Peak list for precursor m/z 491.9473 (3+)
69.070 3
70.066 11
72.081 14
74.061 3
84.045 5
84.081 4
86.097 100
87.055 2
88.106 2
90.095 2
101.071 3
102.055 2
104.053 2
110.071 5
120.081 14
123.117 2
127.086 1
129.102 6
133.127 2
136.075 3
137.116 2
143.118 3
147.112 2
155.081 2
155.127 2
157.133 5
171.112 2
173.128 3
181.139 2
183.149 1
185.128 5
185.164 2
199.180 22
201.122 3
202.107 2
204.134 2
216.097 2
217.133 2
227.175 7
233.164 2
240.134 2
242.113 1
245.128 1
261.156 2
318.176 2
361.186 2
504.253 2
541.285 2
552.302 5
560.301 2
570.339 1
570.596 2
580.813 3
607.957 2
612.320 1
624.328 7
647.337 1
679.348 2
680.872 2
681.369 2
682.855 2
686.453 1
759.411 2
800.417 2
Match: ILSGPFVQKWNGK
Posterior probability: 0.99
Formula: C70H108N18O17
Monoisotopic mass: 1472.8140 Da
Mass error: +4.1 ppm
Share of listed intensity explained: 75%
Species: Homo sapiens
Stretches of unproven order: P5-K9
Ion assignments: 70.066 P immonium; 72.081 V immonium; 74.061 y1^2; 84.045 Q-17 immonium; 84.081 K-17 immonium; 86.097 L/I immonium; 87.055 N immonium; 101.071 Q immonium; 120.081 F immonium; 127.086 GP-28 internal; 129.102 y1-18; 147.112 y1; 155.081 GP internal; 173.128 LS-28 internal; 199.180 a2; 201.122 LS internal; 204.134 y2; 217.133 PF-28 internal; 227.175 b2; 242.113 SGP internal; 245.128 PF internal; 318.176 y3; 504.253 y4; 552.302 y9^2; 580.813 y10^2; 624.328 y11^2; 680.872 y12^2; 681.369 y12^2 13C

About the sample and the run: Sampled organism(s): Homo sapiens. Sample details: strain: U2OS; material: cells; method: SILAC labelling, Q Exactive. Enzyme used for proteolysis: trypsin. Fragmentation used: HCD.